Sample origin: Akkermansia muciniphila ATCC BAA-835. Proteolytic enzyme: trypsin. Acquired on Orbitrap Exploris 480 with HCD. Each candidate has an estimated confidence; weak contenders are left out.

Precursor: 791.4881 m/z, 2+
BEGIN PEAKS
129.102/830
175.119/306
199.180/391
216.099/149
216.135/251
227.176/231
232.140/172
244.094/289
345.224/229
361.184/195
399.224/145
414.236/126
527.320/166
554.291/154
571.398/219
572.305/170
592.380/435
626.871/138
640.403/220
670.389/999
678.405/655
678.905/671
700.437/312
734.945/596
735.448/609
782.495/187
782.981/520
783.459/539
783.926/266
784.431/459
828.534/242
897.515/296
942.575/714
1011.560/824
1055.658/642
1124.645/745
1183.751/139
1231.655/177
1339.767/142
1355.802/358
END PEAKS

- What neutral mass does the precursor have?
  Computed: 1580.962 Da. Method: (m/z − 1.00728) × 2.

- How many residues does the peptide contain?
  Its length is 14 residues.

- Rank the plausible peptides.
  ILGDKLNKELIGLR, very high

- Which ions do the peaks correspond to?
  175.12 (y1) | 199.18 (a2) | 227.18 (b2) | 345.22 (y3) | 399.22 (b4) | 414.24 (internal LGDK) | 527.32 (b5) | 571.40 (y5) | 592.38 (y10++) | 640.40 (b6) | 678.41 (y12++) | 678.91 (y12++ isotope) | 700.44 (y6) | 734.95 (y13++) | 735.45 (y13++ isotope) | 782.98 (parent-NH3++) | 828.53 (y7) | 942.58 (y8) | 1055.66 (y9) | 1183.75 (y10) | 1355.80 (y12)

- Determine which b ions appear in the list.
  b2, b4, b5 and b6.

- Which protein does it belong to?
  Capsular exopolysaccharide family (Amuc_1413, B2UKW3), residues 319 to 332.